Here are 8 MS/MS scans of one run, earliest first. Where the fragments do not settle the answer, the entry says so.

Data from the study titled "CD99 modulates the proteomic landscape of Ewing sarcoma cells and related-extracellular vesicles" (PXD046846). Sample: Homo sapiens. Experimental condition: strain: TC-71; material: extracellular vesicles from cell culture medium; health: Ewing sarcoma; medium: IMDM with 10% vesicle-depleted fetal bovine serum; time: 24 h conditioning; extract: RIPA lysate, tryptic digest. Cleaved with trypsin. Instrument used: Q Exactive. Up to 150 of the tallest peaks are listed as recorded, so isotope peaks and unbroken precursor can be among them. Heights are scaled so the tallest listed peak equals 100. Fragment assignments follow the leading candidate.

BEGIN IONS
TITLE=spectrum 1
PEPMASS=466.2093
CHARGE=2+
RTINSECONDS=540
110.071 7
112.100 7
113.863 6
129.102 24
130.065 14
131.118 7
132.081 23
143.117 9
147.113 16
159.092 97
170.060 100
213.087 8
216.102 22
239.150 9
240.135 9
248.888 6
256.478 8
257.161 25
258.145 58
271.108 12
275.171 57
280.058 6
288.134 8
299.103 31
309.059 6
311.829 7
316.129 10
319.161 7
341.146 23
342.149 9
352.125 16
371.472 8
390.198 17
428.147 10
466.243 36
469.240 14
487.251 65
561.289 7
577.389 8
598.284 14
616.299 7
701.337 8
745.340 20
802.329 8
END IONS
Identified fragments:
159.092,immonium W
487.251,y4
258.145,y2-17
275.171,y2
257.161,y2-18
129.102,y1-18
341.146,internal-PN[Deamidated]Q
745.340,y6
390.198,y3
147.113,y1
598.284,y5-18
469.240,y4-18
316.129,b2
342.149,internal-PN[Deamidated]Q M+1
213.087,internal-PN[Deamidated]
288.134,a2
616.299,y5
Proposed peptide: WEEPN[Deamidated]QK [0.99]
Taxon: Bos taurus

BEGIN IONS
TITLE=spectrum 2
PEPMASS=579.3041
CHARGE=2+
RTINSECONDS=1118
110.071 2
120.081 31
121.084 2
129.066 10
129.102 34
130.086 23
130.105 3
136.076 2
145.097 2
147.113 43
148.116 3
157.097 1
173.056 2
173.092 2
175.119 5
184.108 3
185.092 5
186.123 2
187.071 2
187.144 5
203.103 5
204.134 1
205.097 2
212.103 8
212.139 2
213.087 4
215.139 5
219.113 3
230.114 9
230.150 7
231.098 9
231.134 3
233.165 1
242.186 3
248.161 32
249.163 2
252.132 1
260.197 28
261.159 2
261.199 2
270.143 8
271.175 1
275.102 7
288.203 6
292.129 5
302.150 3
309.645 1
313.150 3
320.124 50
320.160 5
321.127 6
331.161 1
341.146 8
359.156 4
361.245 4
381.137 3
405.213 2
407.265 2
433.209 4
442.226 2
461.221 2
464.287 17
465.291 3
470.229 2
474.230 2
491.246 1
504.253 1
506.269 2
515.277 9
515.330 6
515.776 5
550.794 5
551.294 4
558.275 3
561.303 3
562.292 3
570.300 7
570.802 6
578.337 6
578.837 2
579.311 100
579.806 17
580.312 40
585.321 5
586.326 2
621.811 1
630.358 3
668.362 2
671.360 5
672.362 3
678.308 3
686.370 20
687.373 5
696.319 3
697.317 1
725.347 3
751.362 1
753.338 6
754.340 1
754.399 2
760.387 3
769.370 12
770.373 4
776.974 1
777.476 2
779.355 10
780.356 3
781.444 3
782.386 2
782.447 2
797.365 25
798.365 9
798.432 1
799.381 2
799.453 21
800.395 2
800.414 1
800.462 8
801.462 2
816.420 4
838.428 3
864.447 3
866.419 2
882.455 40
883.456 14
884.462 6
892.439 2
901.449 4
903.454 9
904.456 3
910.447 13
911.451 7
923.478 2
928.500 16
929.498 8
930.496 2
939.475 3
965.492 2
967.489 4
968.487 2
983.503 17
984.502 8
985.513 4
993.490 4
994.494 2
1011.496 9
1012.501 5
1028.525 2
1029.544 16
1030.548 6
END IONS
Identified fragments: -
Proposed peptide: no peptide assigned

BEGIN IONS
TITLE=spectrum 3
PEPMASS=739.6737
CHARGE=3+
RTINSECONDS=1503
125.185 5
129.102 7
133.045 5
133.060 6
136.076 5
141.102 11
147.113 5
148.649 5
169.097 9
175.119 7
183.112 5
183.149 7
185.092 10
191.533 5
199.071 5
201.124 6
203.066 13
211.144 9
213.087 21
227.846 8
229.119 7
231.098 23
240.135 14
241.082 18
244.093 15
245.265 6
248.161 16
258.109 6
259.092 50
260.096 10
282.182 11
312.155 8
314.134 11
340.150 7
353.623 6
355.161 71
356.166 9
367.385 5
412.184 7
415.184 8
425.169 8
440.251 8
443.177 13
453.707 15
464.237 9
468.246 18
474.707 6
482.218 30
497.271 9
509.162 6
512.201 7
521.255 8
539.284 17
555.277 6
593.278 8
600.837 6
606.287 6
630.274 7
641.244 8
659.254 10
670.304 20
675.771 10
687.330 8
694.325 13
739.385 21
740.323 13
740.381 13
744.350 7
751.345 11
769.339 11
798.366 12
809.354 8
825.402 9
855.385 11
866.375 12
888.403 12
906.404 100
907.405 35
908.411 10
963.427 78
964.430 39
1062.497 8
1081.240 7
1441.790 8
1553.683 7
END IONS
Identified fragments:
963.427,y8
355.161,internal-PAAD
259.092,b2
964.430,y8 M+1
482.218,y8^2+
231.098,a2
468.246,internal-PAADL
241.082,b2-18
248.161,y2
240.135,internal-PAA
694.325,y6
866.375,y7
260.096,b2 M+1
356.166,internal-PAAD M+1
825.402,b8
464.237,y4
1062.497,y9
593.278,y5
340.150,b3-18
744.350,y13-18^2+
129.102,y1-18
555.277,internal-PAADLS
258.109,internal-AAD
147.113,y1
Proposed peptide: EEVPAADLSDQVPD[Carbamidomethyl]TESETK [0.50]; alternatively EEVPAAD[Carbamidomethyl]LSDQVPDTESETK [0.10]; alternatively EEVPAADLSD[Carbamidomethyl]QVPDTESETK [0.05]; alternatively something else [0.35]

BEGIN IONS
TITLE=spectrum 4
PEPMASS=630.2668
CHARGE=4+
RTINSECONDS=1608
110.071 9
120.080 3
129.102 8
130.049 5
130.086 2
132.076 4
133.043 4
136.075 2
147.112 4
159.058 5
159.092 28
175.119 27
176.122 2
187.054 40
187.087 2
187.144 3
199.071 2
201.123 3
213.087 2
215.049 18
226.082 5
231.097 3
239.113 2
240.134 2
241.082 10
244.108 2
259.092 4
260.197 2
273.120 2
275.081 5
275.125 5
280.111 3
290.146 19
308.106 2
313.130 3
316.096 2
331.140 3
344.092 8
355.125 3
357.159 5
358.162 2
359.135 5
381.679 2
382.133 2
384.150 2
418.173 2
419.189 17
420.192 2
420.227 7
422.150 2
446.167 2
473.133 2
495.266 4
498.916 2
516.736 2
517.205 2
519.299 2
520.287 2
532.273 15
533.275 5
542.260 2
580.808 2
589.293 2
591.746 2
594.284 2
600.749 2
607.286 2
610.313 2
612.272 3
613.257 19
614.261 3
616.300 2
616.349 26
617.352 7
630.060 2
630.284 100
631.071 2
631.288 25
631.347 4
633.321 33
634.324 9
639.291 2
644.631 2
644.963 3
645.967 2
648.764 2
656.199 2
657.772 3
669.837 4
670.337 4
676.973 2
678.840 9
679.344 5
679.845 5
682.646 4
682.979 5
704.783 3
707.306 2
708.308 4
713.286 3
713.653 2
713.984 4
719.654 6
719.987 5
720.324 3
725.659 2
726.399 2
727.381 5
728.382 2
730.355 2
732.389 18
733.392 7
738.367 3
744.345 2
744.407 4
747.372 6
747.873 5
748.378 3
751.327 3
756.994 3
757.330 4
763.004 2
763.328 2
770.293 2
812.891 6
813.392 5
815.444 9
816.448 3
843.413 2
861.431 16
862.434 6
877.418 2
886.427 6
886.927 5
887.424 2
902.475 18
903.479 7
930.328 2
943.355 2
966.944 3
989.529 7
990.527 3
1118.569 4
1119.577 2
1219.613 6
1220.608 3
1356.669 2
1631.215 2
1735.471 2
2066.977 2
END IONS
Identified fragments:
187.054,a2
633.321,y5
175.119,y1
290.146,y2
215.049,b2
732.389,y6
419.189,y3
861.431,y7
532.273,y4
241.082,internal-EE-18
110.071,immonium H
678.840,y11^2+
634.324,y5 M+1
344.092,b3
733.392,y6 M+1
989.529,y8
747.372,y12^2+
862.434,y7 M+1
1219.613,y10
812.891,y13^2+
886.427,y14^2+
886.927,y14^2+ M+1
533.275,y4 M+1
275.081,internal-NC[Carbamidomethyl]
813.392,y13^2+ M+1
679.344,y11^2+ M+1
682.979,y16^3+ M+1
679.845,y11^2+ M+2
747.873,y12^2+ M+1
275.125,internal-HH
1118.569,y9
682.646,y16^3+
495.266,y8^2+
133.043,immonium C(cam)
259.092,internal-EE
669.837,y11-18^2+
670.337,y11-18^2+ M+1
280.111,internal-C[Carbamidomethyl]F-28
120.080,immonium F
201.123,internal-VT
748.378,y12^2+ M+2
1220.608,y10 M+1
644.963,y15^3+ M+1
738.367,y12-18^2+
990.527,y8 M+1
231.097,internal-TE
420.192,y3 M+1
308.106,internal-C[Carbamidomethyl]F
239.113,internal-HT
273.120,y2-17
644.631,y15^3+
616.300,y5-17
316.096,a3
213.087,internal-TE-18
610.313,y10^2+
1119.577,y9 M+1
877.418,y14-18^2+
887.424,y14^2+ M+2
843.413,y7-18
1356.669,y11
542.260,y13^3+
422.150,internal-NC[Carbamidomethyl]F
176.122,y1 M+1
725.659,y17^3+
473.133,b4
358.162,internal-LED
Proposed peptide: C[Pyro-carbamidomethyl]AEENC[Carbamidomethyl]FMHHTEKEVTLEDR [0.75]; alternatively something else [0.25]

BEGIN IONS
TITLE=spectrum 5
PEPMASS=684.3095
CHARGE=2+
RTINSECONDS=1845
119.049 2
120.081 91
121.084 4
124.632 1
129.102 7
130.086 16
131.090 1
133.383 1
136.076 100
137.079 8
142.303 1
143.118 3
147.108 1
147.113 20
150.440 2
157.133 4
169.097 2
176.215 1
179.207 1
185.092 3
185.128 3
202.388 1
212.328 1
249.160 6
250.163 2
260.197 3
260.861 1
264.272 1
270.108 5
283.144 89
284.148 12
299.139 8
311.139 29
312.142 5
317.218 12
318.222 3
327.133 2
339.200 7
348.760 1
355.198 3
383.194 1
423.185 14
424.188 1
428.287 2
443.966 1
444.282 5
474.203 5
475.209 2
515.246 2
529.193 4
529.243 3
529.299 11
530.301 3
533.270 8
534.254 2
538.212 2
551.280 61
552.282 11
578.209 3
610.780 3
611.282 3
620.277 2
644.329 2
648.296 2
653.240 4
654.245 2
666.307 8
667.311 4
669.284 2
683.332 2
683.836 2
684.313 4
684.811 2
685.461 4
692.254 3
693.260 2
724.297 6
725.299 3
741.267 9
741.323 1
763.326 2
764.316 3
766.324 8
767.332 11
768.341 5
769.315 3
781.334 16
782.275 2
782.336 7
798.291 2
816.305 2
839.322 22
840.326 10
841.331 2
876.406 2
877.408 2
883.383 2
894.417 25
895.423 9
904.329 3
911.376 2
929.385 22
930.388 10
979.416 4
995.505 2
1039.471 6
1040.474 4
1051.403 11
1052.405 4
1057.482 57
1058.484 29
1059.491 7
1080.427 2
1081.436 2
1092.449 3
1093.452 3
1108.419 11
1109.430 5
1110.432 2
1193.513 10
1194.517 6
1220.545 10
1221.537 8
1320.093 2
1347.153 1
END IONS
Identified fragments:
136.076,immonium Y
120.081,immonium F
283.144,a2
1057.482,y9
1058.484,y9 M+1
311.139,b2
894.417,y8
839.322,b6
147.113,y1
781.334,y7
130.086,y1-17
284.148,a2 M+1
317.218,y3
1108.419,b9
1051.403,b8
529.299,y5
840.326,b6 M+1
1220.545,y10
895.423,y8 M+1
1221.537,y10 M+1
299.139,internal-YY-28
137.079,immonium Y M+1
129.102,y1-18
1059.491,y9 M+2
782.336,y7 M+1
1039.471,y9-18
724.297,b5
1109.430,b9 M+1
270.108,internal-PDG
312.142,b2 M+1
474.203,b3
1052.405,b8 M+1
121.084,immonium F M+1
529.193,internal-YID[Cation:Na]D
1040.474,y9-18 M+1
684.313,p^2+
610.780,y10^2+
611.282,y10^2+ M+1
725.299,b5 M+1
530.301,y5 M+1
529.243,y9^2+
318.222,y3 M+1
260.197,y2
763.326,y7-18
876.406,y8-18
1081.436,a9 M+1
841.331,b6 M+2
1110.432,b9 M+2
1080.427,a9
684.811,p^2+ M+1
327.133,internal-YY
644.329,y6
877.408,y8-18 M+1
475.209,b3 M+1
131.090,y1-17 M+1
383.194,internal-PDGL
Proposed peptide: FYYIDDPDGLK with a sodium ion in place of a proton (+21.982 Da); the site is not settled [0.90]
Taxon: Bos taurus

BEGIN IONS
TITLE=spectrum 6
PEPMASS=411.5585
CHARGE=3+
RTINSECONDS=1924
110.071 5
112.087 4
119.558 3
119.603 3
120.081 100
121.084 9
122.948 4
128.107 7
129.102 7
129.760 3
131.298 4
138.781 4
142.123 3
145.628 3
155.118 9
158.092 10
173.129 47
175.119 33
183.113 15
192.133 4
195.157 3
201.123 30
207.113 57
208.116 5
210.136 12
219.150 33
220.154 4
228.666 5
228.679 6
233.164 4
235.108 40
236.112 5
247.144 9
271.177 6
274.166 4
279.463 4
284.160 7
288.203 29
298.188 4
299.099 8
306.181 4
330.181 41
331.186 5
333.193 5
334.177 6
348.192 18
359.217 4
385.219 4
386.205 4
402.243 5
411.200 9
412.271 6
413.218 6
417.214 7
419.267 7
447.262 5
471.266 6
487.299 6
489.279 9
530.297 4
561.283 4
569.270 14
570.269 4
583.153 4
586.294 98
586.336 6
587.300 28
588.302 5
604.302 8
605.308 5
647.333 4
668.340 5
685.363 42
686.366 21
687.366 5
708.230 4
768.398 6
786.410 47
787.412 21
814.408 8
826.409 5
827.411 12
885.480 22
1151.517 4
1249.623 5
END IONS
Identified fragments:
120.081,immonium F
586.294,y5
207.113,internal-SF-28
786.410,y7
173.129,a2
685.363,y6
330.181,b3-18
235.108,internal-SF
219.150,internal-FV-28
175.119,y1
201.123,b2
288.203,y2
587.300,y5 M+1
885.480,y8
686.366,y6 M+1
787.412,y7 M+1
348.192,b3
183.113,b2-18
569.270,y5-17
158.092,y1-17
247.144,internal-FV
121.084,immonium F M+1
489.279,y4
299.099,internal-D[Dehydrated]SN
419.267,a4
471.266,y4-18
271.177,y2-17
768.398,y7-18
334.177,y6-18^2+
402.243,y3
687.366,y6 M+2
588.302,y5 M+2
236.112,internal-SF M+1
208.116,internal-SF-28 M+1
447.262,b4
331.186,b3-18 M+1
668.340,y6-17
385.219,y3-17
220.154,internal-FV-28 M+1
570.269,y5-17 M+1
530.297,b5-18
112.087,immonium R-17
Proposed peptide: LSFVTVD[Dehydrated]SNLR [0.65]; alternatively LSFVTVDS[Dehydrated]NLR [0.25]
Taxon: Bos taurus

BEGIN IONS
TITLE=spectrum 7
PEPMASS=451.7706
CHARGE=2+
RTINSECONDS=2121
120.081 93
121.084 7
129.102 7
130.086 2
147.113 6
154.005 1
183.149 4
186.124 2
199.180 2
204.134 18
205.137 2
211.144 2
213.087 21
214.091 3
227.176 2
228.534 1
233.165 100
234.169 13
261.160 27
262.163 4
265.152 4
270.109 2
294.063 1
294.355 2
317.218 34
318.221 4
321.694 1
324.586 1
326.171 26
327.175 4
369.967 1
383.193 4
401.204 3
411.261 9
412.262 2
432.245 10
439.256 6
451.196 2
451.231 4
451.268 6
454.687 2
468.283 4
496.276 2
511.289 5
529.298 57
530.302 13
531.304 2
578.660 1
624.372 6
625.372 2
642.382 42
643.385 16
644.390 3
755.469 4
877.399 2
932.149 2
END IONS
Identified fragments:
233.165,a2
120.081,immonium F
529.298,y5
642.382,y6
317.218,y3
261.160,b2
326.171,internal-LPD
213.087,internal-PD
204.134,y2
643.385,y6 M+1
234.169,a2 M+1
530.302,y5 M+1
432.245,y4
121.084,immonium F M+1
129.102,y1-18
624.372,y6-18
147.113,y1
439.256,internal-ILPD
511.289,y5-18
383.193,internal-PDLG
262.163,b2 M+1
183.149,internal-LP-28
318.221,y3 M+1
755.469,y7
265.152,y5^2+
327.175,internal-LPD M+1
214.091,internal-PD M+1
644.390,y6 M+2
130.086,y1-17
211.144,internal-LP
199.180,internal-IL-28
186.124,y2-18
205.137,y2 M+1
531.304,y5 M+2
227.176,internal-IL
625.372,y6-18 M+1
321.694,y6^2+
Proposed peptide: FILPDLGK [0.99]
Taxon: Bos taurus

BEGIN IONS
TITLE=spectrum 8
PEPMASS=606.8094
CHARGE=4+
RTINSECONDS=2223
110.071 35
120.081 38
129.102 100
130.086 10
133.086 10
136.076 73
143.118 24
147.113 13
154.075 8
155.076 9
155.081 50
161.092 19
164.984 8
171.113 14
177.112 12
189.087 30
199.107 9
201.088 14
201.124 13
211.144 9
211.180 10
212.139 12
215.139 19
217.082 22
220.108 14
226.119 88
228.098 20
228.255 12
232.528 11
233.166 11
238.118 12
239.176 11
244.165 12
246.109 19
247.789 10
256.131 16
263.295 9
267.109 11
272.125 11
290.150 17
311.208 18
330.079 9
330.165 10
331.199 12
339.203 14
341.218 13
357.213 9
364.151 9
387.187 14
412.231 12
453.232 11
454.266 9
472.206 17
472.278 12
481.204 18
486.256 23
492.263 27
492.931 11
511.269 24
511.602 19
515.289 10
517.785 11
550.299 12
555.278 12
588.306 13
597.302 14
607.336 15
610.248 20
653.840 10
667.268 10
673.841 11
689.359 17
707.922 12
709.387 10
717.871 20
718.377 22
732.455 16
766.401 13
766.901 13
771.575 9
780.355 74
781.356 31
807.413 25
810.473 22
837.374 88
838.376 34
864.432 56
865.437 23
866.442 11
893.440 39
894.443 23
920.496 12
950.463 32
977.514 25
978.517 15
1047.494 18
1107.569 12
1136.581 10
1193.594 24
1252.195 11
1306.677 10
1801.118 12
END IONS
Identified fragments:
129.102,y1-18
226.119,internal-PGA
780.355,b7
864.432,y7
893.440,b8
110.071,immonium H
781.356,b7 M+1
977.514,y8
143.118,a2
1193.594,y10
511.269,y14^3+
894.443,b8 M+1
865.437,a8
718.377,y13^2+ M+1
717.871,y13^2+
511.602,y14^3+ M+1
481.204,internal-HLDD
689.359,y12^2+
978.517,y8 M+1
171.113,b2
339.203,internal-LPGA
597.302,y10^2+
766.901,y14^2+ M+1
766.401,y14^2+
147.113,y1
412.231,y3
550.299,b5
555.278,internal-PGALSE
866.442,a8 M+1
1306.677,y11
653.840,y11^2+
130.086,y1-17
330.165,internal-LSE
Proposed peptide: AVEHLDDLPGALSELSDLHAH[Carbamidomethyl]K [0.45]; alternatively AVEHLDDLPGALSELSD[Carbamidomethyl]LHAHK [0.20]; alternatively AVEHLDDLPGALSE[Carbamidomethyl]LSDLHAHK [0.05]; alternatively something else [0.30]